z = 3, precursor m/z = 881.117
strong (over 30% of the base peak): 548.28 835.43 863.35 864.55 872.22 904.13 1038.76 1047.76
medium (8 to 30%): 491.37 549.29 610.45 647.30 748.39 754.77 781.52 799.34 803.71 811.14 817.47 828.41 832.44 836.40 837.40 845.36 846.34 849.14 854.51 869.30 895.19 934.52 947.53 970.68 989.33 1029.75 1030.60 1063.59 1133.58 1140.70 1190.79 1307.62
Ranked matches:
  K[TMTpro]GALETDNSNSSAQVSTVGQTSR | 90%
  [TMTpro]-KGALETDNSNSSAQVSTVGQTSR | 5%
These differ only in where the modification sits.
Mods: a TMTpro tag on K1; Theoretical neutral mass: 2640.3276 Da
Explained peaks for the first candidate: 491.37 is y4 | 548.28 is y5 | 549.29 is y5 isotope | 647.30 is y6 | 748.39 is y7 | 754.77 is y15 2+ or b12 2+ | 781.52 is b13-H2O 2+ | 817.47 is y8-H2O | 835.43 is y8 | 836.40 is y8 isotope | 854.51 is b14 2+ | 869.30 is y17 2+ | 895.19 is b15-H2O 2+ | 904.13 is b15 2+ | 934.52 is y9 | 947.53 is b16 2+ | 1038.76 is b18-H2O 2+ | 1047.76 is b18 2+ | 1133.58 is y11 or b8 | 1190.79 is b21 2+ | 1307.62 is y13

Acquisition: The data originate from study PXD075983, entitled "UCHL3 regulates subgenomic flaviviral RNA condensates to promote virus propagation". This one is from Homo sapiens. Sample details: strain: HEK293; material: streptavidin pulldown of cell lysate; extract: biotinylated proteins (BASU proximity labelling, streptavidin enrichment); mixed conditions: ZIKV sfRNA-BoxB or control RNA motif, Zika virus or mock infection. Peptides were produced with trypsin as the protease. Which instrument and fragmentation? Q Exactive HF and CID. Expect fragment mass errors of up to 0.5 m/z.